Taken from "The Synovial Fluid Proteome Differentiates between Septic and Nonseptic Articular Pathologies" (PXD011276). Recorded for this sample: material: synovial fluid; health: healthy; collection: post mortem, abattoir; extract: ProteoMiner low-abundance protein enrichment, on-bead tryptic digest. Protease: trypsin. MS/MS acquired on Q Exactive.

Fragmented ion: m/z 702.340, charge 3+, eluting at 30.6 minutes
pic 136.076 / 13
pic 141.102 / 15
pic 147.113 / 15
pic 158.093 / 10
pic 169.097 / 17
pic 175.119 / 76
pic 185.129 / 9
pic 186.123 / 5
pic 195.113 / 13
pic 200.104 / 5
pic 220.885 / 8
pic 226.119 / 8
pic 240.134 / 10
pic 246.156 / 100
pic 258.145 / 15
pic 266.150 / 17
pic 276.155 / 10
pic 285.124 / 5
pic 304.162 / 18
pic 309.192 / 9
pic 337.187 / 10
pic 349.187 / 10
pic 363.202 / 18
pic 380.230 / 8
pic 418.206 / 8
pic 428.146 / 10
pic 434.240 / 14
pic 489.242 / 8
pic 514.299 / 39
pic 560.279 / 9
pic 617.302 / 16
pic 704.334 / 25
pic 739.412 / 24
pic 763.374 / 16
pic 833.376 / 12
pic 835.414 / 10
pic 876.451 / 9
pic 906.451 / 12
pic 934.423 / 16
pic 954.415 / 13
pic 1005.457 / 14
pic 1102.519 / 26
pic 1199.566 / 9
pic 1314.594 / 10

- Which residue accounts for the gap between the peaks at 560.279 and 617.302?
  Observed 57.023, residue mass 57.021, matched to glycine (G).

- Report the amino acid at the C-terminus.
  It is arginine (R).

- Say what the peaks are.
  175.119,y1 +R
246.156,y2 +A
418.206,y4 +GD
489.242,y5 +A
560.279,y6 +A
617.302,y7 +G
704.334,y8 +S
833.376,y9 +E
934.423,y10 +T
1005.457,y11 +A
1102.519,y12 +P
1199.566,y13 +P
185.129,b2 +LA
835.414,b9
906.451,b10 +A
158.093,y1-NH3
141.102,PA-CO internal
169.097,PA internal
195.113,PP internal
200.104,GAA internal
240.134,PAA internal
266.150,PPA internal
337.187,PPAA internal
349.187,GPPP internal
363.202,PPPA internal
434.240,PPPAA internal

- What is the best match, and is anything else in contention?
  {"LAAC(+57.02)GPPPAAPPATESGAAGDAR": 0.99}

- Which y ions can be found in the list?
  y1, y2, y4, y5, y6, y7, y8, y9, y10, y11, y12 and y13.

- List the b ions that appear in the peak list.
  b2, b9 and b10.

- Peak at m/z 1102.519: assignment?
  For m/z 1102.519, the assignment is y12: the last 12 residues (PATESGAAGDAR), charge 1+.

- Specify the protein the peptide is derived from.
  Insulin-like growth factor-binding protein 2 (IGFBP2, A0A3Q2HNV2), residues 50 to 72.